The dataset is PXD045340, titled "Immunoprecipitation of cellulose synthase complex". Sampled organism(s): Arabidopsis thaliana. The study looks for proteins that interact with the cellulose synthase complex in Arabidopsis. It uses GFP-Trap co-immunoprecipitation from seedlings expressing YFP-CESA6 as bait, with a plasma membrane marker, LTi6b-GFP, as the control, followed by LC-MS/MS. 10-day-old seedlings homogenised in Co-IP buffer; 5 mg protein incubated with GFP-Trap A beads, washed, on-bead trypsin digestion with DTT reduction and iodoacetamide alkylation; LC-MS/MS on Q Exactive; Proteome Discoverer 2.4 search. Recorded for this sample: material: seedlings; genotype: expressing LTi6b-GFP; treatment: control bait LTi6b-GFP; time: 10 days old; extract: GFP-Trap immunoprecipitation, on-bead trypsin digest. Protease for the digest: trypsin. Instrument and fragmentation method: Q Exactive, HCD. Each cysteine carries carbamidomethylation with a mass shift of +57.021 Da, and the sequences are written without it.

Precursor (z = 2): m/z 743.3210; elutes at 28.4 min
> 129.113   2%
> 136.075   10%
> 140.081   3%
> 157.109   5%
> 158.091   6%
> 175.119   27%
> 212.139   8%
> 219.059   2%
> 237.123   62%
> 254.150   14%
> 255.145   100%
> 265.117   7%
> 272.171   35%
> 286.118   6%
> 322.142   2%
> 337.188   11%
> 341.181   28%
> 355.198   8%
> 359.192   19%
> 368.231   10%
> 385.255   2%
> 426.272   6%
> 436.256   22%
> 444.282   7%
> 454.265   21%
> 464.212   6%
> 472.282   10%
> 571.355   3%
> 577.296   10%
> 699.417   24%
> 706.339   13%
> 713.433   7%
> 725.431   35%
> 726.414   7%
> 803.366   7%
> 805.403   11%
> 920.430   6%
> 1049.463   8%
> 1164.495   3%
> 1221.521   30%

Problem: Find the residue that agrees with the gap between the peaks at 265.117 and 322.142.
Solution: Gap of 57.025 observed, consistent with residue mass 57.021 for glycine (G).

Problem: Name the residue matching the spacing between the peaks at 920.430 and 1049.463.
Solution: Peak-to-peak difference 129.033; matches glutamate (E), residue mass 129.043.

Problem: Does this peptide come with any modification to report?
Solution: None to report.

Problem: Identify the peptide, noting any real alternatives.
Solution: TYGDEDVEISSDR
Estimated confidence: 0.99
Not ruled out: -

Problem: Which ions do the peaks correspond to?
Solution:
237.123  a2
1221.521  y11
175.119  y1
706.339  y6
805.403  y7
136.075  Imm-Y
577.296  y5
1049.463  y9
265.117  b2
464.212  y4
920.430  y8
158.091  y1-NH3
157.109  y1-H2O
1164.495  y10
129.113  Imm-R
322.142  b3

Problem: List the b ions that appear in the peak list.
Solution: b2 and b3.

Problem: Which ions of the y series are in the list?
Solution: y1, y4, y5, y6, y7, y8, y9, y10 and y11.